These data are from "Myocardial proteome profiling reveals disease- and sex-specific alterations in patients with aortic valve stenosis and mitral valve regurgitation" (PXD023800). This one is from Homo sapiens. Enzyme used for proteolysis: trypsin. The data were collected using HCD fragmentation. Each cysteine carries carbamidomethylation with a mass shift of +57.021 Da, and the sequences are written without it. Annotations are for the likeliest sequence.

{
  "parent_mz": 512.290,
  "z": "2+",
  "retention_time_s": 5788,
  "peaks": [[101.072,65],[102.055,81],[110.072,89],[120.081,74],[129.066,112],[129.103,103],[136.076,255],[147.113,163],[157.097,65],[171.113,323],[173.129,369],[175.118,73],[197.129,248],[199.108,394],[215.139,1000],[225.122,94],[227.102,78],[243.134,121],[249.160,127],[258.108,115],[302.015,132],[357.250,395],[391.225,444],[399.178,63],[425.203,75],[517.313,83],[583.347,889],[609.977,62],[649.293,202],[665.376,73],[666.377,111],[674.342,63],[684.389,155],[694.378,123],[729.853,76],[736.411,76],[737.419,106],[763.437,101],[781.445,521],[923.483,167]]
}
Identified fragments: 147.113 [y1 +K], 357.250 [y3 +PL], 583.347 [y5 +PE], 684.389 [y6 +T], 781.445 [y7 +P], 391.225 [y7++], 243.134 [b2 +EI], 129.103 [y1-H2O], 666.377 [y6-H2O], 763.437 [y7-H2O], 225.122 [b2-H2O], 102.055 [a1], 215.139 [a2], 171.113 [internal-PT-CO], 199.108 [internal-PT], 227.102 [internal-PE], 425.203 [internal-PTPE]
Peptide matches: {"EIPTPEPLK": 0.99}
Elemental formula: C47H78N10O15 | Share of listed intensity explained: 64% | Observed mass: 1022.565 Da | Order taken from the database: E1-I2, P5-E6, P7-L8